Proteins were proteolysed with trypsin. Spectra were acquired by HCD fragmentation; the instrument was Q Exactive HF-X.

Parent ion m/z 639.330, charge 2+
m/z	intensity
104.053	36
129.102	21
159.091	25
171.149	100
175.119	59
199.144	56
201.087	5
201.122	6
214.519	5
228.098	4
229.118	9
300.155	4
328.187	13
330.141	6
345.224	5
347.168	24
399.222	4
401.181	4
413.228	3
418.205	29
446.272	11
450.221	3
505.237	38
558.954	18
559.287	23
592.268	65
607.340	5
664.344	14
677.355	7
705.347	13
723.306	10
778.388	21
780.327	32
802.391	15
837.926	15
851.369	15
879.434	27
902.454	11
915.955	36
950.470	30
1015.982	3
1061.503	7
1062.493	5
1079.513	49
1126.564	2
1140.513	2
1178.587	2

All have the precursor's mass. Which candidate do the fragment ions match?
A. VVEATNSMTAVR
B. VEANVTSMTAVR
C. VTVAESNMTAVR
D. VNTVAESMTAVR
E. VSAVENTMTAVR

Best fit: A

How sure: very strong, 99%
Assignments: Imm-M 104.05; a2 171.15; y1 175.12; b2 199.14; EA internal 201.09; VE-CO internal 201.12; VE internal 229.12; VEA internal 300.16; b3 328.19; y3 345.22; b4 399.22; y4 446.27; y6 664.34; y7 778.39; y8 879.43; y9 950.47; y10-H2O 1061.50; y10-NH3 1062.49; y10 1079.51; y11 1178.59